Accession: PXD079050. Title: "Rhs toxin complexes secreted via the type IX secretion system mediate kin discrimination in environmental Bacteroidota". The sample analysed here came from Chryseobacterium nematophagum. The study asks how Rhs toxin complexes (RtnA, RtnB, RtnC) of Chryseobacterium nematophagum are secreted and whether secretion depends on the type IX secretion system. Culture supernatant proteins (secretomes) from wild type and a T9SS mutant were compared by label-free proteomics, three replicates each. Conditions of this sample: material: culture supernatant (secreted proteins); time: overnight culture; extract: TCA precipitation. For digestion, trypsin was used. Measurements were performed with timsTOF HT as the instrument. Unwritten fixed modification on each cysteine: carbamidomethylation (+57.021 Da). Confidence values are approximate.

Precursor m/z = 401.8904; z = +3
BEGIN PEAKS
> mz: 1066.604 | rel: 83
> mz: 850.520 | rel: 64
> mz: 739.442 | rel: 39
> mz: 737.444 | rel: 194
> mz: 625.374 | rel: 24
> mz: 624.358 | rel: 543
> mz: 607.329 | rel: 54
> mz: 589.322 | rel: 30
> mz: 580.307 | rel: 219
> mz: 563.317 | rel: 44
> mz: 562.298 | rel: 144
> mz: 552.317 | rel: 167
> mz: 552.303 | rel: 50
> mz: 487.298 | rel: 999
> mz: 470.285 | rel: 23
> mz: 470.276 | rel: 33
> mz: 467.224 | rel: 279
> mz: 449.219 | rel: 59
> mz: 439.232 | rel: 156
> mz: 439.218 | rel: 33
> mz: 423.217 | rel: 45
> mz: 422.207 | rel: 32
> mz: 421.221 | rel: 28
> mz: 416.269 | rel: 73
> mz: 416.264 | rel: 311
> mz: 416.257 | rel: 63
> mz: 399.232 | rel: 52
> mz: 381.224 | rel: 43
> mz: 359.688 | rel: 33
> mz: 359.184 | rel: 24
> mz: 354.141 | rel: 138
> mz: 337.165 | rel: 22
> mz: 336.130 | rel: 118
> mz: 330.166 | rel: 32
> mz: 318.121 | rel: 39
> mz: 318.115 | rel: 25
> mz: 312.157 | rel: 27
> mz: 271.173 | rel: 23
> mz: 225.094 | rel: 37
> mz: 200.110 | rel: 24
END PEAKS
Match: HSQ(deam)LLHAGAIR
Certainty: 0.99
Alternatives: none found
Modified residues: deamidation on Q3 | Formula: C52H86N18O15 | Theoretical neutral mass: 1202.6520 Da | Precursor error: -2.2 ppm | Bonds covered: 8 of 10 | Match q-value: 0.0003 | Protein's organism: Chryseobacterium nematophagum
Annotated peaks:
y5: 487.298
y6: 624.358
y4: 416.264
b4: 467.224
b5: 580.307
y7: 737.444
a5: 552.317
a4: 439.232
b5-H2O: 562.298
b3: 354.141
b3-H2O: 336.130
y10: 1066.604
y8: 850.520
b4-H2O: 449.219
y6-NH3: 607.329
y4-NH3: 399.232
b8 2+: 423.217
b2: 225.094
y5-NH3: 470.276
int. SQ(deam)L: 330.166
int. SQ(deam)L-H2O: 312.157
b6 2+: 359.184
y2-NH3: 271.173